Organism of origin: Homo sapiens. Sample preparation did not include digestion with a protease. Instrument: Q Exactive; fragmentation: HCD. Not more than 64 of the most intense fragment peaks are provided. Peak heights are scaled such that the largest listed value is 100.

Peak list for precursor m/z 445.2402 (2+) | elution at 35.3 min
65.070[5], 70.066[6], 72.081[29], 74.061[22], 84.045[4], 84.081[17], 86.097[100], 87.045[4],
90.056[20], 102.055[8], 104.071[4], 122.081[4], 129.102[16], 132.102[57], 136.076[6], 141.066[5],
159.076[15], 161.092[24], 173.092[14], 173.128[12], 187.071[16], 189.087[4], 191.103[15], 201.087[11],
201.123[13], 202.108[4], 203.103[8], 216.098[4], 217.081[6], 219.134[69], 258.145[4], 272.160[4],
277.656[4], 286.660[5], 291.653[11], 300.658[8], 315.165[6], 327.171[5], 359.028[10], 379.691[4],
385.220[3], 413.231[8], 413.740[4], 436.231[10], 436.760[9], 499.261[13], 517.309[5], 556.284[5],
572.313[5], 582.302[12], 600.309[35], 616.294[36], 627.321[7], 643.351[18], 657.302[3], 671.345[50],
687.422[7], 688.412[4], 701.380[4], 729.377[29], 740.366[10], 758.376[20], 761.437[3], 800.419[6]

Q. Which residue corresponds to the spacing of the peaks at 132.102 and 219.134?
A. The separation is 87.032, consistent with serine (S) at residue mass 87.032.

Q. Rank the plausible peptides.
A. KEDARASL
Match probability: 0.95

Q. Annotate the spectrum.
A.
* 84.045 = Imm-E-H2O
* 84.081 = Imm-K-NH3
* 86.097 = Imm-L/I
* 102.055 = Imm-E
* 132.102 = y1+
* 141.066 = int(AS-H2O)
* 159.076 = int(AS)
* 187.071 = int(DA)
* 201.123 = y2-H2O+
* 219.134 = y2+
* 258.145 = b2+
* 272.160 = y3-H2O+
* 291.653 = b5-H2O++
* 300.658 = b5++
* 327.171 = b6-H2O++
* 379.691 = b7++
* 436.231 = parent-H2O++
* 517.309 = y5+
* 572.313 = a5+
* 582.302 = b5-H2O+
* 600.309 = b5+
* 643.351 = a6+
* 671.345 = b6+
* 740.366 = b7-H2O+
* 758.376 = b7+

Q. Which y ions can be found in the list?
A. y1, y2 and y5.

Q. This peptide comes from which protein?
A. FYVE and coiled-coil domain-containing protein 1 (FYCO1, Q9BQS8), residues 438 to 445.

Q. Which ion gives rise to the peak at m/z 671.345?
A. That peak, m/z 671.345, is b6+: the first 6 residues (KEDARA), charge 1+.

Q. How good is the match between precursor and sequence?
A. With a calculated m/z of 445.2405, the error comes to -0.7 ppm.